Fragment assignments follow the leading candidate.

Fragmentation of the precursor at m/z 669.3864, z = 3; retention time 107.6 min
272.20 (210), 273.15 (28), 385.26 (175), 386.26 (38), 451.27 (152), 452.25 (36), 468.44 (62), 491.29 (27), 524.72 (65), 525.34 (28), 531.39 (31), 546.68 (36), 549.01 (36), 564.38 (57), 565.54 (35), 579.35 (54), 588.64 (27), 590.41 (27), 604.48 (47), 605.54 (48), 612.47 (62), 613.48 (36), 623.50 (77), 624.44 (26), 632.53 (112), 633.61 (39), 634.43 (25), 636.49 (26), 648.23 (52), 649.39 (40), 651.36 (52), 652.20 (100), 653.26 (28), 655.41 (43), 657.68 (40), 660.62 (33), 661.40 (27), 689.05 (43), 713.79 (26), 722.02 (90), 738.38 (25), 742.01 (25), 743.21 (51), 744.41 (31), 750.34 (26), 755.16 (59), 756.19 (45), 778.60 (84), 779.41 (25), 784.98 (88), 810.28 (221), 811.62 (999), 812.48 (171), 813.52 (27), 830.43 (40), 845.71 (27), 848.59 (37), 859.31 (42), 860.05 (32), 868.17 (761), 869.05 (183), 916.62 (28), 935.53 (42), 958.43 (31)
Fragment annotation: y_2 +PR (272.20), y_3 +I (385.26), y_5 +NI (612.47), y_7 +SM (830.43), y_8 +Q (958.43), b_2 +(+304.21)-LL (531.39), b_5 +FQE (935.53), b_8++ +LQS (632.53), b_11++ +MNI (811.62), b_12++ +I (868.17), a_4 (778.60), y_3 M+1 (386.26)
Peptide matches: {"(+304.21)-LLFQELQSMNIIPR": 0.90}
Modifications: a TMTpro tag on the N-terminus | Elemental formula: C85[13C]7H153N21[15N]2O24S | Monoisotopic mass: 2005.1355 Da | Mass error: +0.9 ppm | Explained intensity: 49% | Backbone bonds with an ion: 8 of 13 | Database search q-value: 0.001 | Protein's organism: Homo sapiens

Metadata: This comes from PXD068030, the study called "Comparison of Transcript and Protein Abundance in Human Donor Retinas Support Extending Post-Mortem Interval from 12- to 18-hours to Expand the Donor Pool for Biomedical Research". Sample species: Homo sapiens. Conditions of this sample: material: retina (macular punch inferior to fovea); mixed in multiplex: post-mortem interval 12 h and 18 h, 7 donors; fraction: high pH fraction 34% acetonitrile. Digestion enzyme: trypsin. Peptides were fragmented with CID and the spectra were recorded on Orbitrap Eclipse. Expect fragment mass errors of up to 0.5 m/z.